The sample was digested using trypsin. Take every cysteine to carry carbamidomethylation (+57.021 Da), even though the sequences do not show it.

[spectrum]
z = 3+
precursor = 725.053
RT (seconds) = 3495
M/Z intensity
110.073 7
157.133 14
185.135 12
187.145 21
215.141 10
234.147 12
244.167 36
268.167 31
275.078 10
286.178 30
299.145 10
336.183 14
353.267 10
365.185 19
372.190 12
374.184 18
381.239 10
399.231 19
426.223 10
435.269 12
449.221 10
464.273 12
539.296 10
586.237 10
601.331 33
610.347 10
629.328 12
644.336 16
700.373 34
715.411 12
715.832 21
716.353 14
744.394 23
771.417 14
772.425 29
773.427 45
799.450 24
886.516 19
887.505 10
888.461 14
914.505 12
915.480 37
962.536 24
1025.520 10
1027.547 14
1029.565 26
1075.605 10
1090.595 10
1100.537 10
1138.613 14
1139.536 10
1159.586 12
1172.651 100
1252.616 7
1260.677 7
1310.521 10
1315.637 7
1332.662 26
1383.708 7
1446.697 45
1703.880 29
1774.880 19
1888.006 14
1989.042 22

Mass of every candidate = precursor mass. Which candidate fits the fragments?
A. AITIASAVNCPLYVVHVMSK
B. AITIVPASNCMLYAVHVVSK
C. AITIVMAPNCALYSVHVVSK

A. b and y ions matched to peaks: 13 for A, 5 for B and 5 for C.

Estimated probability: 99%
Identified fragments:
ion	m/z
immonium H	110.073
a2	157.133
y2	234.147
b3-H2O	268.167
b3	286.178
y3	365.185
SAVN internal	372.190
VVHV internal	435.269
b7-H2O	610.347
y6	700.373
y7	799.450
y9	1075.605
y10	1172.651
y11-NH3	1315.637
y11	1332.662
y12	1446.697
y15	1703.880
y16	1774.880
y17	1888.006
y18	1989.042